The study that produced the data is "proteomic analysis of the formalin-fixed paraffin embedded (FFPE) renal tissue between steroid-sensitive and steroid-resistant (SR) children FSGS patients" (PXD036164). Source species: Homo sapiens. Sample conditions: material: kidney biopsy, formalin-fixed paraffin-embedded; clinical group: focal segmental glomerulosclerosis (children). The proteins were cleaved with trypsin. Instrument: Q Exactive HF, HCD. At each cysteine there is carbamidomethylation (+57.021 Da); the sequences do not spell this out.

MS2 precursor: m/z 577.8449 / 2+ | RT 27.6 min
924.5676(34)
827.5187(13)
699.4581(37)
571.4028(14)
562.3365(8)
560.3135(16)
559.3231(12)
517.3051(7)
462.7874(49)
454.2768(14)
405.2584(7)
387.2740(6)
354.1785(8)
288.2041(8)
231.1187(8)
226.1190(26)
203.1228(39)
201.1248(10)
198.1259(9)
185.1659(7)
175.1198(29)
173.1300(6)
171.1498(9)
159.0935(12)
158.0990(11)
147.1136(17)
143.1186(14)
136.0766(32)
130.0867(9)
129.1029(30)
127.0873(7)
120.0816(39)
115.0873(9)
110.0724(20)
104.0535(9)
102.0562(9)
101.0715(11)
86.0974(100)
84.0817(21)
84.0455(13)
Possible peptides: {"MVPQQALVIR": "99%"}
PTMs: none
Precursor error: +9.6 ppm
Explained intensity: 58%
Backbone bonds with an ion: 7 of 9
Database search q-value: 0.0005
Precursor neutral mass: 1153.675 Da
Residues the ladder does not order: M1-V2, A6-L7
Assigned peaks: 84.0455 -> immonium Q-NH3; 86.0974 -> immonium L/I; 101.0715 -> immonium Q; 104.0535 -> immonium M; 175.1198 -> y1; 198.1259 -> int PQ-CO; 203.1228 -> a2; 226.1190 -> int PQ; 231.1187 -> b2; 288.2041 -> y2; 354.1785 -> int PQQ; 387.2740 -> y3; 454.2768 -> y8-NH3 2+; 462.7874 -> y8 2+; 571.4028 -> y5; 699.4581 -> y6; 827.5187 -> y7; 924.5676 -> y8